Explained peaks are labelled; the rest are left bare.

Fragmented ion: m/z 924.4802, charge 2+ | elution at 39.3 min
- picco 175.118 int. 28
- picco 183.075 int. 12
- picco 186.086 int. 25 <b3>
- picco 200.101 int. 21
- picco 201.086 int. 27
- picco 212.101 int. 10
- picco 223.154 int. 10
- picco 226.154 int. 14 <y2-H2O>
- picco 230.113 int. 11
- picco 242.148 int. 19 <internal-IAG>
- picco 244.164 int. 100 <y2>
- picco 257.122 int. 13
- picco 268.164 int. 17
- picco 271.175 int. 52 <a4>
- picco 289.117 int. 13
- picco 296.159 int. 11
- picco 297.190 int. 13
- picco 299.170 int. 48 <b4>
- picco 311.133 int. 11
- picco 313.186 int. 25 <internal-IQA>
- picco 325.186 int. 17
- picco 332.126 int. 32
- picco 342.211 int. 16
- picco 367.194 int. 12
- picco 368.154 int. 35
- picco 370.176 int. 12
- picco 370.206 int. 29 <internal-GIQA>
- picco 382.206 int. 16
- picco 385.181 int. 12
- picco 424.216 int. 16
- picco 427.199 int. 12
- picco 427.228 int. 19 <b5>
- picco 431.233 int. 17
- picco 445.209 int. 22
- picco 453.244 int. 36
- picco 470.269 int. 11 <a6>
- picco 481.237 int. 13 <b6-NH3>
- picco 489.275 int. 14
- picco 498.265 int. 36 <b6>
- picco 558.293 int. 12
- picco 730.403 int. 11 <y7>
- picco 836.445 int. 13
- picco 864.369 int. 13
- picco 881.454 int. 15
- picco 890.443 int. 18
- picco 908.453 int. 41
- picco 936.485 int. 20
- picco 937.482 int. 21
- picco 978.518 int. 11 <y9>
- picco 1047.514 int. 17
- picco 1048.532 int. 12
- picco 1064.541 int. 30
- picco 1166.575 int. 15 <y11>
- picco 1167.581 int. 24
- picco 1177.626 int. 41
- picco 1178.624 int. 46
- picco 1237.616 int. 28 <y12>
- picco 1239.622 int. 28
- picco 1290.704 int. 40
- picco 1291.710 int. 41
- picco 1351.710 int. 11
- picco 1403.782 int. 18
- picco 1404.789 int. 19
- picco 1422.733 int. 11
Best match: AGGIQAIAGMTFGTQSIPK, almost certain
Modifications: none | Molecular formula: C81H134N22O25S | Monoisotopic mass: 1846.9611 Da | Mass error: -8.3 ppm | Bond coverage: 9 of 18 | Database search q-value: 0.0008 | Source protein: Histidinol dehydrogenase (hisD, A5FFW5) | Protein positions: 182-200 | Species: Flavobacterium johnsoniae

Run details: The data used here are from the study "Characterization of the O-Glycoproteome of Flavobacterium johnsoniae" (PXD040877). Sample: Flavobacterium johnsoniae UW101. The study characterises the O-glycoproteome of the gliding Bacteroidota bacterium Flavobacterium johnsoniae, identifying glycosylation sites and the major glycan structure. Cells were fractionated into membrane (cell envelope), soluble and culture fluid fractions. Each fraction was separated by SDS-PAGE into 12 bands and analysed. Cells fractionated into membrane, soluble and culture fluid; SDS-PAGE, 12 gel bands excised, in-gel trypsin digestion; label-free LC-MS/MS on Orbitrap Fusion Lumos. Sample conditions: strain: UW101; material: soluble fraction; extract: SDS-PAGE gel bands, trypsin digest. Digested with trypsin. Mass spectrometer used: Orbitrap Fusion Lumos.